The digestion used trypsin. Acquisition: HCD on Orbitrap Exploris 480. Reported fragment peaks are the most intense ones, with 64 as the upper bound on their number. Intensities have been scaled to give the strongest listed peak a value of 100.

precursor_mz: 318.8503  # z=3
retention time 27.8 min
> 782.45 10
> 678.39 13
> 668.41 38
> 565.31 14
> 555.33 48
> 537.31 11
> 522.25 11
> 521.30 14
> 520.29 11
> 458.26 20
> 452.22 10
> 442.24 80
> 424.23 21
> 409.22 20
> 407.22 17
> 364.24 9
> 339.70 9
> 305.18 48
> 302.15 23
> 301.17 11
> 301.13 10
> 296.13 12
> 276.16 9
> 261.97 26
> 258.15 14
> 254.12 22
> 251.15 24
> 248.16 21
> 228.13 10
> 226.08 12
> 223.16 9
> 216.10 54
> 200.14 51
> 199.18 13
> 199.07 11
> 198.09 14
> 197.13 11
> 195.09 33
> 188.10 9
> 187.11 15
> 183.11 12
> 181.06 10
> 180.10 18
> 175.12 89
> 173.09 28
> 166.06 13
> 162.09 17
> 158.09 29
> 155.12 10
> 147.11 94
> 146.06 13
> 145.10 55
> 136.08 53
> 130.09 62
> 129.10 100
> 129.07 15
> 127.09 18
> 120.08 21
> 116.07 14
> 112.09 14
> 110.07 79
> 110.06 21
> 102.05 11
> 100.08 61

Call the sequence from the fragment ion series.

From precursor m/z 318.8503 and charge 3+, the neutral mass comes to 953.529 Da.

For the y series, read from the C-terminus and start from water plus a proton (19.018):
y1 147.11: +128.09 = K
y2 248.16: +101.05 = T
y3 305.18: +57.02 = G
y4 442.24: +137.06 = H
y5 555.33: +113.09 = L/I
y6 668.41: +113.08 = L/I
y7 782.45: +114.04 = N
Last y -> MH+ (whole peptide): 172.09 = a gap consistent with A + T

These singly charged ions give only part of the sequence: [gap 172.09]NLLHGTK. Each L may be isoleucine.

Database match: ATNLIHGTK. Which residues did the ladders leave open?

- AT: calculated 172.085, observed 172.09
The whole peptide comes to 953.529 Da, against 953.529 measured.

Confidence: 99%
Peaks accounted for: 147.11 [y1 +K], 248.16 [y2 +T], 305.18 [y3 +G], 442.24 [y4 +H], 555.33 [y5 +I], 668.41 [y6 +L], 782.45 [y7 +N], 173.09 [b2 +AT], 129.10 [y1-H2O], 130.09 [y1-NH3], 116.07 [y2-NH3(2+)], 424.23 [y4-H2O], 145.10 [a2], 296.13 [int(HGT)], 364.24 [int(LIH)], 409.22 [int(IHGT)], 110.07 [imm H]